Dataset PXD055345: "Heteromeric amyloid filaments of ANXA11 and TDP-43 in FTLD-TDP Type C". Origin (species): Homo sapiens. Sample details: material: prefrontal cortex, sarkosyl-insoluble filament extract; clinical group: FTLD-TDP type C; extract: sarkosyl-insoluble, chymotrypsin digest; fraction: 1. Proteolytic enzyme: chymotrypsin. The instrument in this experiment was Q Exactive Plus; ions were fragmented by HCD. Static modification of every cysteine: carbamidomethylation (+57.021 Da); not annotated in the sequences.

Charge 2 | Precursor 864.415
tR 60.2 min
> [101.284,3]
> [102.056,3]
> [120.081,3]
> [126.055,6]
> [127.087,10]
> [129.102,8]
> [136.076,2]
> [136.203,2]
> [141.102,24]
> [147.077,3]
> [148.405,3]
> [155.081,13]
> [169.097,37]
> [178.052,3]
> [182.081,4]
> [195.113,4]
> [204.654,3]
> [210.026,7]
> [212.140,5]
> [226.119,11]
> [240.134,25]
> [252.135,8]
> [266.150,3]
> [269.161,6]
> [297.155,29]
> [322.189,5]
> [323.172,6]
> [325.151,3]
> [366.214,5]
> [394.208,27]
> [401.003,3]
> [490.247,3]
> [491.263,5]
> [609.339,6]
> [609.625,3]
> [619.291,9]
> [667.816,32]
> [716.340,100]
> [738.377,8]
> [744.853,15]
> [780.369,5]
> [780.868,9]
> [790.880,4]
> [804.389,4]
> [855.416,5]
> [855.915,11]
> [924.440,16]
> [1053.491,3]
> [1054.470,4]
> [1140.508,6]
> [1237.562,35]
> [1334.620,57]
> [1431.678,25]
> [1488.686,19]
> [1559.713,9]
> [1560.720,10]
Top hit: PAAGPPPSEGEESTVRF
Probability: 99%
Theoretical neutral mass: 1726.8162 Da; Matched intensity: 90%; Residues the ladder does not order: P1-A2, G10-E11, S13-V15, R16-F17
Annotated peaks:
Imm-E	102.056
Imm-F	120.081
int. GP-CO	127.087
a2	141.102
int. GP	155.081
b2	169.097
int. PP	195.113
a3	212.140
int. AGP	226.119
b3	240.134
int. GPP	252.135
a4	269.161
b4	297.155
y2	322.189
int. AGPP	323.172
a5	366.214
b5	394.208
b6	491.263
y5	609.339
y11^2	619.291
y12^2	667.816
y13^2	716.340
y6	738.377
y14^2	744.853
y15^2	780.369
y15^2+i	780.868
b9	804.389
precursor-H2O^2	855.416
precursor-NH3^2	855.915
y8	924.440
y9	1053.491
y10	1140.508
y11	1237.562
y12	1334.620
y13	1431.678
y14	1488.686
y15	1559.713
y15+i	1560.720